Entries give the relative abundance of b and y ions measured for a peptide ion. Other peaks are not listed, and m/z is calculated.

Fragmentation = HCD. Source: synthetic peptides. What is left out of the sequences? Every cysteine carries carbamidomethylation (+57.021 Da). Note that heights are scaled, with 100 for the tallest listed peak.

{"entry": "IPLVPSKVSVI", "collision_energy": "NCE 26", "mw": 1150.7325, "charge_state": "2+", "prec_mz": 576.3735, "masses": [729.451, 519.832, 423.297, 211.144, 324.228, 941.603, 828.519, 132.102, 510.826], "heights": [100, 56, 39, 33, 21, 16, 15, 14, 10], "ion": ["y7", "y10 2+", "b4", "b2", "b3", "y9", "y8", "y1", "b10 2+"]}

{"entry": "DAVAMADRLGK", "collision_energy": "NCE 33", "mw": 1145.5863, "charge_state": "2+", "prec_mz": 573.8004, "masses": [861.461, 790.424, 187.071, 286.140, 659.383, 480.768, 431.234, 357.177, 588.346, 473.319, 960.530, 395.716, 204.134, 147.113, 516.287, 943.467, 830.383, 1000.488, 317.218, 488.217, 330.195, 559.254], "heights": [100, 59, 53, 49, 43, 22, 21, 21, 12, 10, 10, 8, 6, 5, 4, 3, 3, 3, 2, 2, 1, 1], "ion": ["y8", "y7", "b2", "b3", "y6", "y9 2+", "y8 2+", "b4", "y5", "y4", "y9", "y7 2+", "y2", "y1", "y10 2+", "b9", "b8", "b10", "y3", "b5", "y6 2+", "b6"]}

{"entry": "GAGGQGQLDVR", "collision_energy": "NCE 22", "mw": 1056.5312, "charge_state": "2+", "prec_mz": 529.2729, "masses": [465.244, 687.378, 274.187, 502.298, 389.214, 371.167, 243.109, 784.358, 175.119, 436.733, 408.222, 630.357, 815.437, 929.480, 500.762, 186.087, 129.066, 556.247, 669.331, 872.458, 883.427, 428.189, 315.682], "heights": [100, 93, 69, 36, 32, 28, 27, 25, 19, 18, 17, 14, 14, 14, 13, 11, 10, 8, 7, 7, 6, 5, 1], "ion": ["y9 2+", "y6", "y2", "y4", "y3", "b5", "b4", "b9", "y1", "y8 2+", "y7 2+", "y5", "y7", "y9", "y10 2+", "b3", "b2", "b7", "b8", "y8", "b10", "b6", "y5 2+"]}

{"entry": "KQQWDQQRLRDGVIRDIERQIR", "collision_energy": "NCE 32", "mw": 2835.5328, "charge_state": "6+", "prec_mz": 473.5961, "masses": [452.269, 407.748, 175.119, 465.262, 286.685, 288.203, 351.206, 416.262, 490.611, 385.219, 257.161, 606.318, 686.326, 546.953, 400.239, 433.261], "heights": [100, 91, 84, 69, 26, 25, 21, 21, 13, 12, 11, 11, 11, 10, 7, 5], "ion": ["y11 3+", "y6 2+", "y1", "y7 2+", "y4 2+", "y2", "y5 2+", "y3", "y12 3+", "b3", "b2", "b9 2+", "b5", "b13 3+", "y9 3+", "y10 3+"]}

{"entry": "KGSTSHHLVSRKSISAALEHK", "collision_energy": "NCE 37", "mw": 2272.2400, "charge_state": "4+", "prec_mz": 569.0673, "masses": [147.113, 284.172, 598.294, 769.954, 713.412, 715.722, 559.325, 709.719, 838.484, 583.324, 186.124, 368.180, 838.963, 995.545, 755.405, 874.482, 597.336, 667.704, 663.878, 424.722, 931.024], "heights": [100, 40, 36, 27, 22, 22, 22, 15, 13, 12, 10, 10, 10, 9, 8, 8, 7, 6, 6, 6, 6], "ion": ["y1", "y2", "b6", "y14 2+", "y13 2+", "y20 3+", "y15 3+", "b20 3+", "y15 2+", "b17 3+", "b2", "b7 2+", "b16 2+", "b19 2+", "y7", "b17 2+", "y5", "y18 3+", "y12 2+", "b8 2+", "b18 2+"]}

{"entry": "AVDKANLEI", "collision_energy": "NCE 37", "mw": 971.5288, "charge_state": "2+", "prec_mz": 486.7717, "masses": [132.102, 599.315, 171.113, 712.399, 485.272, 414.235, 802.430, 286.140, 261.145, 841.441, 300.161], "heights": [100, 75, 34, 32, 24, 13, 9, 8, 4, 3, 3], "ion": ["y1", "b6", "b2", "b7", "b5", "b4", "y7", "b3", "y2", "b8", "b6 2+"]}

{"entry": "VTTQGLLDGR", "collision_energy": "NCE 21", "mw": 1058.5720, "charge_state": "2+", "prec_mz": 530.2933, "masses": [430.230, 430.235, 630.357, 859.463, 201.123, 460.251, 480.759, 758.416, 713.419, 232.140, 347.167, 600.335, 960.511, 573.336, 379.711, 828.446, 487.251, 302.171, 175.119], "heights": [100, 100, 70, 63, 48, 27, 26, 25, 20, 20, 16, 16, 13, 12, 6, 6, 4, 2, 2], "ion": ["b4", "y8 2+", "y6", "y8", "b2", "y4", "y9 2+", "y7", "b7", "y2", "y3", "b6", "y9", "y5", "y7 2+", "b8", "b5", "b3", "y1"]}